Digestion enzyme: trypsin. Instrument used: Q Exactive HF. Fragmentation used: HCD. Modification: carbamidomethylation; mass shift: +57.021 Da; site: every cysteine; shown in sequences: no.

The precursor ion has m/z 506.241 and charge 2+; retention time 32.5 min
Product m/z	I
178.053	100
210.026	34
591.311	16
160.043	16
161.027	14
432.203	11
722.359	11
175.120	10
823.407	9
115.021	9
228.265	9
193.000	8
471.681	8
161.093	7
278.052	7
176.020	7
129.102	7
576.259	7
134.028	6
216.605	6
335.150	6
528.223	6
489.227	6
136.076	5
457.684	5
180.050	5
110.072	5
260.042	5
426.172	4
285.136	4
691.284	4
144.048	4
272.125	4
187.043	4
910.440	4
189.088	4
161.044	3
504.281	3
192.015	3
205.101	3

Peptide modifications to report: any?
The answer is no.

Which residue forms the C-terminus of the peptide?
R = arginine.

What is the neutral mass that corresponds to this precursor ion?
Evaluating 2 × (m/z − 1.00728) gives 1010.467 Da.

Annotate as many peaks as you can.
{"175.120": "y1 +R", "504.281": "y4 +SLE", "591.311": "y5 +S", "722.359": "y6 +M", "823.407": "y7 +T", "910.440": "y8 +S", "189.088": "b2 +TS", "272.125": "b3-H2O", "161.093": "a2"}

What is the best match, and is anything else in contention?
TSTMSSLER (prob. 90%)

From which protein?
Malic enzyme (LOC112458783, A0A6J1QC67, Temnothorax curvispinosus), residues 63 to 71.

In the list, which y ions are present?
y1, y4, y5, y6, y7 and y8.

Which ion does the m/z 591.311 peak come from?
That's y5 at m/z 591.311, in other words the last 5 residues (SSLER), charge 1+.